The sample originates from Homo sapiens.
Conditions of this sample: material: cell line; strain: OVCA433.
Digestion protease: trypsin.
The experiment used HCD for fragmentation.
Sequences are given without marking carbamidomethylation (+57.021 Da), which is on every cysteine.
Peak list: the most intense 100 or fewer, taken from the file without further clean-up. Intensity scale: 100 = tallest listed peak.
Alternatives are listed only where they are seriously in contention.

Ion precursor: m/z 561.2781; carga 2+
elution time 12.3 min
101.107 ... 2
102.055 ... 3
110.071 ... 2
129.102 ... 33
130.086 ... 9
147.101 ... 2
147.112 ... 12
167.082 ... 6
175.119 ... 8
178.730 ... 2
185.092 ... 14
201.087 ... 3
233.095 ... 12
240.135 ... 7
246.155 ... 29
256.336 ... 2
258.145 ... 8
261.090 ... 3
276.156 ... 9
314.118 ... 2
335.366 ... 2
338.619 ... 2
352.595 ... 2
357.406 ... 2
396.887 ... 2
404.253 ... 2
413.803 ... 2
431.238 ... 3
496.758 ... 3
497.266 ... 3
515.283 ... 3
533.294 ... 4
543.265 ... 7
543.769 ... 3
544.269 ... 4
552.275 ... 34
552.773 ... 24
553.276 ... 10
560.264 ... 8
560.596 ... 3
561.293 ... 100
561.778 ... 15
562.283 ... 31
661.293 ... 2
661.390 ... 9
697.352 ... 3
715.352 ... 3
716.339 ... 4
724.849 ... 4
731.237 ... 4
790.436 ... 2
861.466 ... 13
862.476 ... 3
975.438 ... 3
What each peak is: 147.112 (y1 +K); 276.156 (y2 +E); 404.253 (y3 +K); 533.294 (y4 +E); 661.390 (y5 +K); 790.436 (y6 +E); 861.466 (y7 +A); 431.238 (y7²⁺); 496.758 (y8²⁺ +M); 261.090 (b2 +EM); 975.438 (b8); 129.102 (y1-H2O); 130.086 (y1-NH3); 258.145 (y2-H2O); 515.283 (y4-H2O); 314.118 (b3-H2O); 102.055 (a1); 233.095 (a2); 552.275 (precursor-H2O²⁺); 201.087 (internal AE); 101.107 (Imm-K); 552.773 (precursor-H2O²⁺ isotope); 553.276 (precursor-H2O²⁺ 2nd isotope); 862.476 (y7 isotope)
Hits:
- EMAEKEKEK [secure]
Precursor error: -1.6 ppm
From protein: Moesin (MSN, P26038)
Organism: Homo sapiens